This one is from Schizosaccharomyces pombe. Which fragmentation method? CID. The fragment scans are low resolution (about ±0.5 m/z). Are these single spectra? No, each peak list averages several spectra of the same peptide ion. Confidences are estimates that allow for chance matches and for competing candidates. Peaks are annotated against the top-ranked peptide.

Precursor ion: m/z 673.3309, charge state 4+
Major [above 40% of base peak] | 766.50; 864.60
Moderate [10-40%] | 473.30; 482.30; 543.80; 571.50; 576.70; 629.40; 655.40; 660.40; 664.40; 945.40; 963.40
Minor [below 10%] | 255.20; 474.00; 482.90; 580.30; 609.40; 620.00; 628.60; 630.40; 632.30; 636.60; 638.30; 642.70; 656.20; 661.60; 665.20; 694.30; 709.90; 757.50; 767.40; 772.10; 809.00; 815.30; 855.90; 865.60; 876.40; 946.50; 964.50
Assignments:
864.60 b16^2+
766.50 b14^2+
482.30 y9^2+
543.80 b15^3+
945.40 y9-H2O
660.40 b6-H2O
576.70 b16^3+
963.40 y9
709.90 b13^2+
580.30 y11^2+
694.30 y6
661.60 b6-H2O iso1
964.50 y9 iso1
Putative peptide: NQNIAHDNHTTTAIPVPTASETETK (confidence 90%)
Mods: none
Calculated mass: 2689.2944 Da
Order not fixed by the main ion series: N1-A13, P17-A19, S20-K25